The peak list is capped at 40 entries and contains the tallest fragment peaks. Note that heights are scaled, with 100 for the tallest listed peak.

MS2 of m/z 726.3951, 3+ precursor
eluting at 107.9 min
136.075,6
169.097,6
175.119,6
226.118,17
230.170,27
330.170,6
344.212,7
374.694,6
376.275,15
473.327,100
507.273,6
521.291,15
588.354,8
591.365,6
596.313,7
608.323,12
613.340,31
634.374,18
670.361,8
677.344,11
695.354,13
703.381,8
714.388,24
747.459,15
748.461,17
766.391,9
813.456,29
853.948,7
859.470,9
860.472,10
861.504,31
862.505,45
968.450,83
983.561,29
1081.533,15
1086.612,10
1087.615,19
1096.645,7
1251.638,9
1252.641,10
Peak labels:
175.119: y1 +R
613.340: y5
714.388: y6 +T
813.456: y7 +V
983.561: y9 +GI
1096.645: y10 +L
344.212: b1 +(+229.16)-N
507.273: b2 +Y
608.323: b3 +T
695.354: b4 +S
766.391: b5 +A
968.450: b7 +SD
1081.533: b8 +I
1251.638: b10 +LG
596.313: y5-NH3
677.344: b4-H2O
136.075: immonium Y
230.170: cleaved tag
1252.641: b10 13C
Possible sequences: {"(+229.16)-NYTSASDILGIVTPINNR": "near certain"}
Molecular formula: C92[13C]4H158N25[15N]O31
Monoisotopic mass: 2176.1691 Da
Precursor mass error: -2.6 ppm
Measured neutral mass: 2176.163 Da

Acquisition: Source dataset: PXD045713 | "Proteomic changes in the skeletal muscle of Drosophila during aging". The sample derives from Drosophila melanogaster. Sample conditions: run type: fraction series; strain: w1118; material: thorax (skeletal muscle), male; mixed conditions: age 1 week and 8 weeks; fraction: 2. The enzyme used for digestion was trypsin. Precursors were fragmented using HCD; instrument: Orbitrap Fusion.